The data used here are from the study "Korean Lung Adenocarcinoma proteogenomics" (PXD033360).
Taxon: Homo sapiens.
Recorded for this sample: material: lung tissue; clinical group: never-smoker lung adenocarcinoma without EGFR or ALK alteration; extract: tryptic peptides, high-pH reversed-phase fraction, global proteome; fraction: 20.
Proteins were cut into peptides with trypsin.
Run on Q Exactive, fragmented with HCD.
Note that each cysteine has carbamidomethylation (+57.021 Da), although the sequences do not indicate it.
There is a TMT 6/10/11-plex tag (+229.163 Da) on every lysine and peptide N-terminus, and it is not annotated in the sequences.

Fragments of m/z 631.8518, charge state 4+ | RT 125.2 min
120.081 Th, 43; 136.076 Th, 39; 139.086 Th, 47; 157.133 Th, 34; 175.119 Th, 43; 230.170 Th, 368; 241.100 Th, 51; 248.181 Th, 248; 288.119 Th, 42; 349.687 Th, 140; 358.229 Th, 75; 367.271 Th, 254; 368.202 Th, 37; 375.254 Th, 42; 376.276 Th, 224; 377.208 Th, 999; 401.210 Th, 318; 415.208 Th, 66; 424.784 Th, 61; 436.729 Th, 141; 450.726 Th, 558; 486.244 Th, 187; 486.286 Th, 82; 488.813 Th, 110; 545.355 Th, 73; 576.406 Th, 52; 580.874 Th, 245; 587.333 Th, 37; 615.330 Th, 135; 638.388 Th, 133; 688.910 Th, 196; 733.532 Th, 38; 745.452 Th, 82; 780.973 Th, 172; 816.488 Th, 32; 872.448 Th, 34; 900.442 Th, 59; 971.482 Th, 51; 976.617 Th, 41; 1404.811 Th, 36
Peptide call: QQEM(ox)MAALTDAIQDKK
Certainty: tentative, 50%
Not ruled out: QQEMM(ox)AALTDAIQDKK - speculative, 35%
Same sequence; the site is what is uncertain.
Protein match: Stalled ribosome sensor GCN1 (GCN1, Q92616)
Position in protein: 1415-1430
Organism: Homo sapiens
Fragment matches (best match): [(230.170, "tag ion"), (288.119, "TDA internal"), (358.229, "b1"), (367.271, "y2++"), (376.276, "y1"), (424.784, "y3++"), (486.286, "b2"), (488.813, "y4++"), (545.355, "y5++"), (580.874, "y6++"), (587.333, "a3"), (615.330, "b3"), (638.388, "y7++"), (688.910, "y8++"), (733.532, "y2"), (745.452, "y9++"), (780.973, "y10++"), (816.488, "y11++"), (900.442, "b6-CH4SO"), (971.482, "b7-CH4SO"), (976.617, "y4")]